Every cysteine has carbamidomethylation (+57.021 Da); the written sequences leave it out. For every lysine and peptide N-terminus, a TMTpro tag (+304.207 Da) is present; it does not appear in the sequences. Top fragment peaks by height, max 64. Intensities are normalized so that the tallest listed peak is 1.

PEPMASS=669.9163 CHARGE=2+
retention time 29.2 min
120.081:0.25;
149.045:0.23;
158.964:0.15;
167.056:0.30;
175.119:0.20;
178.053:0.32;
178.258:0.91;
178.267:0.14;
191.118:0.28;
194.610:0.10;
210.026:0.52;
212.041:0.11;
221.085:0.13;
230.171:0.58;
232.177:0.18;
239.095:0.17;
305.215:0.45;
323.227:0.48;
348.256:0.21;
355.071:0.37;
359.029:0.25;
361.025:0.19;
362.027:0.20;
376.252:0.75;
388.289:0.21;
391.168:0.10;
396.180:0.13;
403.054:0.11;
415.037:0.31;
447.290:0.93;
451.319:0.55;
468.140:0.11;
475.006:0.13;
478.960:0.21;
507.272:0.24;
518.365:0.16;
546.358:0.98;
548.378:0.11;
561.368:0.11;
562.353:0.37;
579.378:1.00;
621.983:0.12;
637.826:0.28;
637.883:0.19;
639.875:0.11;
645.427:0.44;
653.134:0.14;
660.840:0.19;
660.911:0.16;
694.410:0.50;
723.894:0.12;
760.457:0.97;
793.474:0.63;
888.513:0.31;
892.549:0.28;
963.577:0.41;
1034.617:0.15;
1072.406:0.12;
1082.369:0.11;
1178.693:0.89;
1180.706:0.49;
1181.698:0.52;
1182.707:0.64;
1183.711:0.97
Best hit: AAVVDQK
Estimated confidence: 0.99
Not ruled out: none found
Chemical formula: C47[13C]14H105N11[15N]4O17
Monoisotopic mass: 1337.8164 Da
Error: +1.2 ppm
Bonds covered: 6 of 6
Species: Mus musculus
Observed mass: 1337.818 Da
Stretches of unproven order: none
Peaks accounted for:
451.32  y1
579.38  y2
694.41  y3
793.47  y4
892.55  y5
963.58  y6
376.25  b1
447.29  b2
546.36  b3
645.43  b4
760.46  b5
888.51  b6
561.37  y2-H2O
562.35  y2-NH3
348.26  a1
518.37  a3
660.91  prec-H2O(2+)
305.22  tag ion

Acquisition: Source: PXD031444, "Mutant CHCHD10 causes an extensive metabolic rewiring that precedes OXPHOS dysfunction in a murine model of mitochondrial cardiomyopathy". Derived from Mus musculus. Recorded for this sample: material: heart. The digestion used trypsin. The fragmentation method was HCD, and the measurements were made on Orbitrap Fusion Lumos.